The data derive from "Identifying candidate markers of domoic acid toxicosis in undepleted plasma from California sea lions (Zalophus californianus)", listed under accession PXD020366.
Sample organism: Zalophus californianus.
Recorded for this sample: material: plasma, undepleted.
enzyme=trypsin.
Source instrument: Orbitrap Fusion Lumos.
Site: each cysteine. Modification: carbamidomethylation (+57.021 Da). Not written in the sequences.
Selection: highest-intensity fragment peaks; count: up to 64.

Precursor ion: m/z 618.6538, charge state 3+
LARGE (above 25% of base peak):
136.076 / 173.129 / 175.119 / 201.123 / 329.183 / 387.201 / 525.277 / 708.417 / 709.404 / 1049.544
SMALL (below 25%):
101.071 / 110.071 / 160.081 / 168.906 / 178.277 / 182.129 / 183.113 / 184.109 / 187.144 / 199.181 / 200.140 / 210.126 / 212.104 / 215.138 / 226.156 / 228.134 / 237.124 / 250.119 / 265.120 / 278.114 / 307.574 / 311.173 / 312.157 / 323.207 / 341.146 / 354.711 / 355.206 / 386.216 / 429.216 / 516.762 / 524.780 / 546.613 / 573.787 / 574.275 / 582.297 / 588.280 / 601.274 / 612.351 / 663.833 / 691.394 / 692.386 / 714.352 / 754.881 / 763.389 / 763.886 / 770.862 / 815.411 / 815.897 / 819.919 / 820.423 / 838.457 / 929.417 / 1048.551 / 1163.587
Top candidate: SIQVTYNPNEPPKPNR
Conf.: 90%
Error: -1.9 ppm | Cleavages seen: 6 of 15 | Protein match: Fibrinogen gamma chain (FGG, A0A6J2DFB1) | Observed mass: 1852.940 Da | Order taken from the database: S1-I2, V4-N7, P8-E10, P11-K13, P14-N15
Identified fragments: 175.119 is y1, 386.216 is y3, 708.417 is y6, 354.711 is y6^2, 1048.551 is y9, 524.780 is y9^2, 763.389 is y13^2, 201.123 is b2, 329.183 is b3, 691.394 is y6-NH3, 820.423 is y7-NH3, 754.881 is y13-NH3^2, 183.113 is b2-H2O, 311.173 is b3-H2O, 312.157 is b3-NH3, 173.129 is a2, 323.207 is int PPK, 341.146 is int PNE, 101.071 is imm. Q, 136.076 is imm. Y